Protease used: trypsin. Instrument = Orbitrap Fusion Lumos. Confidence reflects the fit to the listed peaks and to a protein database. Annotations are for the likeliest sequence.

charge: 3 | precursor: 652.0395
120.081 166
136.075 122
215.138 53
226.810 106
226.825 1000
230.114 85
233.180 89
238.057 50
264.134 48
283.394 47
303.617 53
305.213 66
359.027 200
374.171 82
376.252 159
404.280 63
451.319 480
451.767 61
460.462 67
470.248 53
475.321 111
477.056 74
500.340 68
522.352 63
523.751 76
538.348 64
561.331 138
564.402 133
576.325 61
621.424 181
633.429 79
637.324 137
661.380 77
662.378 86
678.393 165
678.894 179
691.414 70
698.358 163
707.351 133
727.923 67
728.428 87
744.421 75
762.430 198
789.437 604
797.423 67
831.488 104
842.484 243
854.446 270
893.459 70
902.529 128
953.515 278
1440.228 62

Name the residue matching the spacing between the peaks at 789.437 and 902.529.
Here the gap is 113.092, a match for leucine or isoleucine (L/I) with its residue mass of 113.084.

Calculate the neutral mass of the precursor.
A neutral mass of 1953.097 Da follows from (m/z − 1.00728) × 3.

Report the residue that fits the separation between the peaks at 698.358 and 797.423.
They sit 99.065 apart, and that matches valine (V) (residue mass 99.068).

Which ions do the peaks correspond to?
| m/z | ion |
|---|---|
| 470.25 | y4 |
| 698.36 | y6 +VE |
| 797.42 | y7 +V |
| 854.45 | y8 +G |
| 953.52 | y9 +V |
| 376.25 | b1 +(+304.21)-A |
| 561.33 | b3 +QG |
| 789.44 | b5 +LD |
| 902.53 | b6 +I |
| 305.21 | cleaved tag |

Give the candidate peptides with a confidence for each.
- (+304.21)-AQGLDIVVGVVETHGR - 0.99